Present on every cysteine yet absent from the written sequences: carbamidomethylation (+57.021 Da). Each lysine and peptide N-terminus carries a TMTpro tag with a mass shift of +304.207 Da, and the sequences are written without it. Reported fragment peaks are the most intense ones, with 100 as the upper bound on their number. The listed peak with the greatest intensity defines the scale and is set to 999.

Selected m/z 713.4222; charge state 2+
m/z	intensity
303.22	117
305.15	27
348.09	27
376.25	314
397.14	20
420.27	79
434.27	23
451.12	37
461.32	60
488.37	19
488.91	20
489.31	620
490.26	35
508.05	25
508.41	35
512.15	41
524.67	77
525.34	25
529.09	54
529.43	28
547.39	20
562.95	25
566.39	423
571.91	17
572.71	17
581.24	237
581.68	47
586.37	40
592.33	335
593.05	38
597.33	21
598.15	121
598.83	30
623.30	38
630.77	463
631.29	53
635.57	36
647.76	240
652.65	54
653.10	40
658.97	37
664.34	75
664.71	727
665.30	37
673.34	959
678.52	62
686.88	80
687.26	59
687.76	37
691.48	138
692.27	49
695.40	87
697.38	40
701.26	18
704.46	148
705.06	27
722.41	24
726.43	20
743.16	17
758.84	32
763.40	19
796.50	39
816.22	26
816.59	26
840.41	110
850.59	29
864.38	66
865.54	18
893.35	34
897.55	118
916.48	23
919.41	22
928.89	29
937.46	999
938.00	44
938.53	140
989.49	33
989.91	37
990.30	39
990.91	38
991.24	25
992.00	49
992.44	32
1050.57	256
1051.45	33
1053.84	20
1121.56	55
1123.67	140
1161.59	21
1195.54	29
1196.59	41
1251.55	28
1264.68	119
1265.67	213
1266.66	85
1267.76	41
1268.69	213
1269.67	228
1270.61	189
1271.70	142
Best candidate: ALPPLTPEQR - 0.99
Formula: C58[13C]7H109N15[15N]2O18; Calculated mass: 1424.8312 Da; Backbone bonds with an ion: 6 of 9; Observed mass: 1424.830 Da; Order taken from the database: P4-L5, P7-E8, Q9-R10
Interpreted peaks: 303.22 is y2+ | 376.25 is b1+ | 461.32 is a2+ | 489.31 is b2+ | 490.26 is b2+ M+1 | 586.37 is b3+ | 704.46 is precursor-H2O++ | 796.50 is b5+ | 840.41 is y7+ | 897.55 is b6+ | 919.41 is y8-H2O+ | 937.46 is y8+ | 1050.57 is y9+ | 1051.45 is y9+ M+1 | 1123.67 is b8+

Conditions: Sample from Streptomyces formicae. Recorded for this sample: material: whole-cell biomass; medium: SFM agar; time: 5 days growth. Proteins were cut into peptides with trypsin. Fragmentation was carried out by CID, with Orbitrap Eclipse as the instrument. The fragment scans are low resolution (about ±0.5 m/z).